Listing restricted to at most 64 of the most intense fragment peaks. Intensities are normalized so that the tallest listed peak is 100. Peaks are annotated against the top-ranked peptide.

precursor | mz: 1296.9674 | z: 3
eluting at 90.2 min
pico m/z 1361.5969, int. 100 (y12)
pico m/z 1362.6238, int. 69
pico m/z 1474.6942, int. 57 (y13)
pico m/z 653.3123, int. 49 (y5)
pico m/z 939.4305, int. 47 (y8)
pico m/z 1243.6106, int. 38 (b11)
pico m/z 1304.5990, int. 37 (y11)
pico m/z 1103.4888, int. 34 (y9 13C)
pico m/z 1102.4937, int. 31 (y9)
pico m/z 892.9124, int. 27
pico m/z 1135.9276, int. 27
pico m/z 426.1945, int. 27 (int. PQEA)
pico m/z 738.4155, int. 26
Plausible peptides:
1) YVIDPQEAVDLVDENTVGIC(+57.02)AILGTTYTGQYEDVK - toss-up, 60%
Neutral mass: 3887.880 Da

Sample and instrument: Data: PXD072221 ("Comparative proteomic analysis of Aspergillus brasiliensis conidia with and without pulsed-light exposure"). The sample was sourced from Aspergillus brasiliensis CBS 101740. Shotgun proteomics compared Aspergillus brasiliensis conidia exposed to a high-fluence pulsed-light treatment (xenon lamp) with untreated conidia, to assess molecular alterations such as oxidative damage. Four biological replicates per condition, label-free. Experimental condition: strain: CBS 101740; material: conidia; treatment: untreated control; dose: 0 J/cm2. Digestion: trypsin. Instrument: Q Exactive HF.